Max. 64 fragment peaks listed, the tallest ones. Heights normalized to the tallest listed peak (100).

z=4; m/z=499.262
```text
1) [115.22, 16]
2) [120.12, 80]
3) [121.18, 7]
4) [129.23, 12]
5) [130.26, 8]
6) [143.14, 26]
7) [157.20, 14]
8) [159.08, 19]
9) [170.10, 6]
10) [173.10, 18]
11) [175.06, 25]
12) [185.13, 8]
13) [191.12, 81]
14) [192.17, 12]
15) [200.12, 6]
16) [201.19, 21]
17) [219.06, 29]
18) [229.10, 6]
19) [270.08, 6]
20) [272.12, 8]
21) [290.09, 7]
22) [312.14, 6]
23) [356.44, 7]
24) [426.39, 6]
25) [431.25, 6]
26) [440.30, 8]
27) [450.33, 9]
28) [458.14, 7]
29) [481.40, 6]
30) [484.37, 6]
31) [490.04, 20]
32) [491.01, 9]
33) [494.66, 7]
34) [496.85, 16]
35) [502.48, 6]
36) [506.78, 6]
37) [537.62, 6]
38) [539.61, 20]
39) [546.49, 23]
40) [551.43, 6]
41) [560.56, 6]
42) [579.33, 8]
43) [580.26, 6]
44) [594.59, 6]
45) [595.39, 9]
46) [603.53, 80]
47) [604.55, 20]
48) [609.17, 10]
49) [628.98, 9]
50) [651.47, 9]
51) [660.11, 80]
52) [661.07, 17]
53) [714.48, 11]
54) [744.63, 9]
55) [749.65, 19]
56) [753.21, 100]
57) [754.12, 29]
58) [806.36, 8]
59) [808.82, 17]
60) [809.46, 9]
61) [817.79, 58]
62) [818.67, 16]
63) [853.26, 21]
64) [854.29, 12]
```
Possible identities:
#1 AFAAEWLNIQRDEFKR, probability 99%
PTMs: none
Molecular formula: C91H136N26O25
Monoisotopic mass: 1993.0170 Da
Explained intensity: 56%
Bonds covered: 10 of 15
Organism: Methylorubrum extorquens
Observed mass: 1993.019 Da
Order not shown by the fragments: A1-F2, I9-D12, F14-K15
Ion assignments: 175.06 is y1; 450.33 is y3; 579.33 is y4; 546.49 is y8^2; 603.53 is y9^2; 660.11 is y10^2; 753.21 is y11^2; 817.79 is y12^2; 853.26 is y13^2; 219.06 is b2; 290.09 is b3; 272.12 is b3-H2O; 191.12 is a2; 490.04 is b5 or y7^2; 120.12 is immonium F; 159.08 is immonium W

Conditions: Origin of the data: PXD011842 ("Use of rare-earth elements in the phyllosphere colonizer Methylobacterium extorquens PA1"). The material is from Methylorubrum extorquens PA1. Conditions of this sample: strain: PA1; material: bacterial cells. Proteins were digested with trypsin. Acquisition details: instrument Orbitrap Fusion, fragmentation HCD. Fragment masses are of low resolution, good to about 0.5 m/z.